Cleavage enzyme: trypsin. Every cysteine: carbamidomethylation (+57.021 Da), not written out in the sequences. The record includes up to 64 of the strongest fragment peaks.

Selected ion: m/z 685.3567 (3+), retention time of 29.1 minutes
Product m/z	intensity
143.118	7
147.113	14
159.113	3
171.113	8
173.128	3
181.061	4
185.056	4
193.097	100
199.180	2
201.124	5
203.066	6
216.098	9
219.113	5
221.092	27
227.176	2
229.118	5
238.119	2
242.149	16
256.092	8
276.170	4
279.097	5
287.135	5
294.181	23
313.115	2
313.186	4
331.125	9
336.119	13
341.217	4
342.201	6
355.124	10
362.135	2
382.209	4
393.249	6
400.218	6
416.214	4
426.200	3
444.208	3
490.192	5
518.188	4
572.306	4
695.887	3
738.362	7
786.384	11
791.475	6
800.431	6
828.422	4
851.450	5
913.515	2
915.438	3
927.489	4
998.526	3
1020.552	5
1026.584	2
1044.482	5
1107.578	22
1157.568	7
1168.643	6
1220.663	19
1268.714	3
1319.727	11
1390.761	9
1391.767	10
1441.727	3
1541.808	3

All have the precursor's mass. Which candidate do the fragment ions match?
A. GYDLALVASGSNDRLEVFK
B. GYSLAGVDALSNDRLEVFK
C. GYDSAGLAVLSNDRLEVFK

Result: C, GYDSAGLAVLSNDRLEVFK. Matched b and y ion counts: 8 for A, 8 for B and 12 for C.

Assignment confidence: very high
Identified fragments:
193.10  a2
221.09  b2
294.18  y2
1107.58  y9
1220.66  y10
242.15  internal AGL
147.11  y1
336.12  b3
1319.73  y11
1391.77  y12 isotope
216.10  internal SAG
1390.76  y12
331.13  internal DSAG
171.11  internal GL
143.12  internal GL-CO
203.07  internal DS
342.20  internal LEV
791.48  y6
393.25  y3
279.10  internal YD
1020.55  y8
201.12  internal LS
229.12  internal EV
313.19  internal AGLA
341.22  internal GLAV
185.06  internal DS-H2O
276.17  y2-H2O
173.13  internal LS-CO
695.89  y12(2+)